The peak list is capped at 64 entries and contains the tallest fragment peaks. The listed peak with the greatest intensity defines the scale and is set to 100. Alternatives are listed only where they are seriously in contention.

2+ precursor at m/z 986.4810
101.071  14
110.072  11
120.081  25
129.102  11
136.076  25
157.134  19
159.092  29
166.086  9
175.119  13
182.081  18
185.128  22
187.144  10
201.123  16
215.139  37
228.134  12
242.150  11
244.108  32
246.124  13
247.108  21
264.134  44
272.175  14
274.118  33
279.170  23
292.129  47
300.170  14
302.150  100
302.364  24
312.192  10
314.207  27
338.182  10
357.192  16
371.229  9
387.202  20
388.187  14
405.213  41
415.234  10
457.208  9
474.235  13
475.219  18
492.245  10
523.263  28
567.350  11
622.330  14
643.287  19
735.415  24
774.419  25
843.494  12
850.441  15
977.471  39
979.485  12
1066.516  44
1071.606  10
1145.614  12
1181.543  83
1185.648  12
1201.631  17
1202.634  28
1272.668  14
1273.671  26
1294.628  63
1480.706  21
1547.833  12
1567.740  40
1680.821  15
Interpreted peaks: 175.119 -> y1 | 338.182 -> y2 | 523.263 -> y4 | 622.330 -> y5 | 735.415 -> y6 | 850.441 -> y7 | 979.485 -> y8 | 1066.516 -> y9 | 1181.543 -> y10 | 1294.628 -> y11 | 1480.706 -> y12 | 1567.740 -> y13 | 1680.821 -> y14 | 292.129 -> b2 | 405.213 -> b3 | 492.245 -> b4 | 274.118 -> b2-H2O | 387.202 -> b3-H2O | 388.187 -> b3-NH3 | 474.235 -> b4-H2O | 475.219 -> b4-NH3 | 101.071 -> a1 | 264.134 -> a2 | 977.471 -> p-H2O^2 | 201.123 -> int LS | 272.175 -> int WI-CO | 300.170 -> int WI | 136.076 -> immonium Y | 159.092 -> immonium W
What it could be:
  QYLSWIDSEDLVNAYR 99%
Modified residues: none | Formula: C89H130N22O29 | Calculated monoisotopic mass: 1970.9374 Da | Backbone bonds with an ion: 13 of 15 | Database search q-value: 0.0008

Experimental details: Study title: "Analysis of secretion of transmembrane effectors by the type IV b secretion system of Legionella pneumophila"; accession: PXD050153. The sample was obtained from Legionella pneumophila. For digestion, trypsin was used. MS instrument: Q Exactive | fragmentation: HCD.